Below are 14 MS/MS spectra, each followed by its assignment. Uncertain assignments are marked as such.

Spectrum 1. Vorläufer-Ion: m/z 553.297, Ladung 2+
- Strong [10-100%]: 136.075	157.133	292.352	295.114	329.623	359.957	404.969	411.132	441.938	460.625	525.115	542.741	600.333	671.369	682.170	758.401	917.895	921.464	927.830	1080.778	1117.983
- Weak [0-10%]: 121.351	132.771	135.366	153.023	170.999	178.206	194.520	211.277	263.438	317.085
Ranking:
* AIYSAGGPEIK [0.90]
Explained intensity: 52%
Peak identities: 136.075 is imm Y, 157.133 is a2, 600.333 is y6, 671.369 is y7, 758.401 is y8, 921.464 is y9

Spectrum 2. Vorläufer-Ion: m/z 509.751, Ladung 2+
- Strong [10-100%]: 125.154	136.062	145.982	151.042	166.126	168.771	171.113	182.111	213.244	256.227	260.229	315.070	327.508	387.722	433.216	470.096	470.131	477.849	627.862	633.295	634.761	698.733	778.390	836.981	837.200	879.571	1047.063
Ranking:
* VASQAEGNSR [0.90]
Explained intensity: 22%
Peak identities: 171.113 is b2, 433.216 is y4, 633.295 is y6

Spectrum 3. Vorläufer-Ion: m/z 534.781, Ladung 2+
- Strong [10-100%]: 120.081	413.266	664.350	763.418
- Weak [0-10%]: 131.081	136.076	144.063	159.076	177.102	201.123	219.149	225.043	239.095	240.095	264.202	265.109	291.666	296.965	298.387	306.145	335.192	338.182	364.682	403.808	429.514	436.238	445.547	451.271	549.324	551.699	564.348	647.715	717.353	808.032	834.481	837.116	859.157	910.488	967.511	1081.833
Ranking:
* TGFVDITTSK [0.99]
Explained intensity: 43%
Peak identities: 120.081 is imm F, 131.081 is a2, 159.076 is b2, 306.145 is b3, 335.192 is y3, 436.238 is y4, 549.324 is y5, 664.350 is y6, 763.418 is y7, 910.488 is y8, 967.511 is y9

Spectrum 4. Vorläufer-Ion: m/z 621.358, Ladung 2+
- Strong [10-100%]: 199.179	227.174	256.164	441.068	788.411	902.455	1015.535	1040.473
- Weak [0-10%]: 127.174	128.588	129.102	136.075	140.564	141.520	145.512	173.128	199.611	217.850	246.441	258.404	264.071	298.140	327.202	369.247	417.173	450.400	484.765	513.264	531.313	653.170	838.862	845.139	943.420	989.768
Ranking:
* LLLNEQALAEK [0.90]
Explained intensity: 50%
Peak identities: 129.102 is y1-H2O, 199.179 is a2, 227.174 is b2, 256.164 is ALA internal, 531.313 is y5, 788.411 is y7, 902.455 is y8, 1015.535 is y9

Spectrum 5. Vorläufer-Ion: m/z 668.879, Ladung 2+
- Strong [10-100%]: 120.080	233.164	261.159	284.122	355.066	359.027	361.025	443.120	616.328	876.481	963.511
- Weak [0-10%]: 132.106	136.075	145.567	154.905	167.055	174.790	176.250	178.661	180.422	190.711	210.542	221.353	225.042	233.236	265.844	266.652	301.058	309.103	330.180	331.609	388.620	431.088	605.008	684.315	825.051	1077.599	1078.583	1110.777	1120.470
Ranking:
* LFISFIPADSVK [0.90]
Explained intensity: 52%
Peak identities: 120.080 is imm F, 233.164 is a2, 261.159 is b2, 284.122 is PAD internal, 616.328 is y6, 876.481 is y8, 963.511 is y9

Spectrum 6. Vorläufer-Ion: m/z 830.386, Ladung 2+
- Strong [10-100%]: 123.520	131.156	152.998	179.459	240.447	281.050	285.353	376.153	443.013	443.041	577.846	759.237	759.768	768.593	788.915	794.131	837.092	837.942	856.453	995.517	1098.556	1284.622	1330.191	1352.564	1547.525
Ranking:
* M[Oxidation]EVGEGGGAPIEQVDR [0.60]
Peak identities: 376.153 is b3, 856.453 is y7, 1098.556 is y11, 1284.622 is y13

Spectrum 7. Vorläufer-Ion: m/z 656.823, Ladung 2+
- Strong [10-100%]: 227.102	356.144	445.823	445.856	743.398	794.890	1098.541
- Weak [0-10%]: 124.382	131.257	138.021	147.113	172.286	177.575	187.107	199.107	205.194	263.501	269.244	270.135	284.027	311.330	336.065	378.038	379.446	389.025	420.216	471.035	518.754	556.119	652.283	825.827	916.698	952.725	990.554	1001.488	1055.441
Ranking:
* DVPEEPAQNSVK [0.90]
Explained intensity: 49%
Peak identities: 147.113 is y1, 187.107 is a2, 356.144 is PEE internal, 743.398 is y7, 1001.488 is y9, 1098.541 is y10

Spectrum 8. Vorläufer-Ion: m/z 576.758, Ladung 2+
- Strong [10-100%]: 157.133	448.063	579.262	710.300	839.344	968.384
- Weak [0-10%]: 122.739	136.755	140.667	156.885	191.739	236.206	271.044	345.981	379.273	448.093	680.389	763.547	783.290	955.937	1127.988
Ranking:
* AIEEMSEDTK [0.90]
Explained intensity: 71%
Peak identities: 157.133 is a2, 579.262 is y5, 710.300 is y6, 839.344 is y7, 968.384 is y8

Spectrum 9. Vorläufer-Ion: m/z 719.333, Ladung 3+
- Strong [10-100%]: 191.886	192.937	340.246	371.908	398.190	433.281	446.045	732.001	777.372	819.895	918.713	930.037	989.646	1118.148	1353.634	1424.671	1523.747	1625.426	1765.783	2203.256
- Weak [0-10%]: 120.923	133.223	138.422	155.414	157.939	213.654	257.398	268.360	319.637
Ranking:
* STDSQNVAPVQDHSLSDAER [0.60]
Peak identities: 777.372 is y7, 1353.634 is y12, 1424.671 is y13, 1523.747 is y14

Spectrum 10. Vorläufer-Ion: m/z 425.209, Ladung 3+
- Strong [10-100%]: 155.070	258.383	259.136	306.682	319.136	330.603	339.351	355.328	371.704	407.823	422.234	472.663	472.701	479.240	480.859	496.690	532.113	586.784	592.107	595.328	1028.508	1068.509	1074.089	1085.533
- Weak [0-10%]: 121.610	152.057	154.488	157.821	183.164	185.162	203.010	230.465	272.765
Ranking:
* TSQSEEPSRPR [0.90]
Explained intensity: 53%
Peak identities: 306.682 is y5^2+, 479.240 is y8^2+, 586.784 is y10^2+, 595.328 is y5-NH3, 1068.509 is y9-NH3, 1085.533 is y9

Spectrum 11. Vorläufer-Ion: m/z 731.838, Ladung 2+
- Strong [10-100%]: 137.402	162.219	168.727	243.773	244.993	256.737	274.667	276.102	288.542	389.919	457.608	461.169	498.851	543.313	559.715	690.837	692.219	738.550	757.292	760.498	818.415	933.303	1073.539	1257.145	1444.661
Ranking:
* QM[Oxidation]NPASGGTSGAAAAR [0.60]
Peak identities: 276.102 is b2, 818.415 is y10, 1073.539 is y13

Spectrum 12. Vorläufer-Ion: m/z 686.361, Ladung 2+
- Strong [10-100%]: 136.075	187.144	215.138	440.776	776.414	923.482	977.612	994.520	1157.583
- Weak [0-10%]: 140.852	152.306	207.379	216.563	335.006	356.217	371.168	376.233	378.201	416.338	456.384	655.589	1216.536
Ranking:
* TLYAFTNETLAK [0.90]
Explained intensity: 75%
Peak identities: 136.075 is imm Y, 187.144 is a2, 215.138 is b2, 378.201 is b3, 776.414 is y7, 923.482 is y8, 994.520 is y9, 1157.583 is y10

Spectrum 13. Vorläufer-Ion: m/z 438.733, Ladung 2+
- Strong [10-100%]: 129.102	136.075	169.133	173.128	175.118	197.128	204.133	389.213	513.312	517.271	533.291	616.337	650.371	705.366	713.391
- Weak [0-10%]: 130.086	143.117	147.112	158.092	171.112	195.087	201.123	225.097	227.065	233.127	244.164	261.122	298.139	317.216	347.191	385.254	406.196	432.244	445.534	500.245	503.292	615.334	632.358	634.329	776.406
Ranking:
* YPVQVDR [0.99]
Explained intensity: 55%
Peak identities: 136.075 is imm Y, 158.092 is y1-NH3, 169.133 is PV-CO internal, 175.118 is y1, 197.128 is PV internal, 233.127 is a2, 261.122 is b2, 389.213 is y3, 500.245 is y4-NH3, 517.271 is y4, 616.337 is y5, 713.391 is y6

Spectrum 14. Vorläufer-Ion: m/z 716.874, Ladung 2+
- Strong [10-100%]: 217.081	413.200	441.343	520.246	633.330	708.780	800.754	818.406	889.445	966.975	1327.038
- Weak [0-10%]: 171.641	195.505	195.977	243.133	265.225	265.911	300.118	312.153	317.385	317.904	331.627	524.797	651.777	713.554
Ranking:
* LSETLANALSSNGR [0.90]
Explained intensity: 51%
Peak identities: 217.081 is SE internal, 312.153 is b3-H2O, 413.200 is b4-H2O, 520.246 is y5, 633.330 is y6, 818.406 is y8, 889.445 is y9

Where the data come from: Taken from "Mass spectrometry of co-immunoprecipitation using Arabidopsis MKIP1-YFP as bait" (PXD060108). The biological source of the sample is Arabidopsis thaliana. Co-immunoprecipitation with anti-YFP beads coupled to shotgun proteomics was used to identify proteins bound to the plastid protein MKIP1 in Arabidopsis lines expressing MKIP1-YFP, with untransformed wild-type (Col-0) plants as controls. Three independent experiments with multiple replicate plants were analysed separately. Soluble leaf proteins immunoprecipitated with anti-YFP µMACS beads; TCA precipitation, microwave trypsin digestion, optional Phoenix cleanup; nanoAcquity C18 90-min gradient, Q Exactive DDA top12 HCD; MaxQuant. Digestion protease: trypsin. Instrument | Q Exactive. Multiply charged fragments may be listed at their singly charged m/z, since the data were charge-deconvoluted.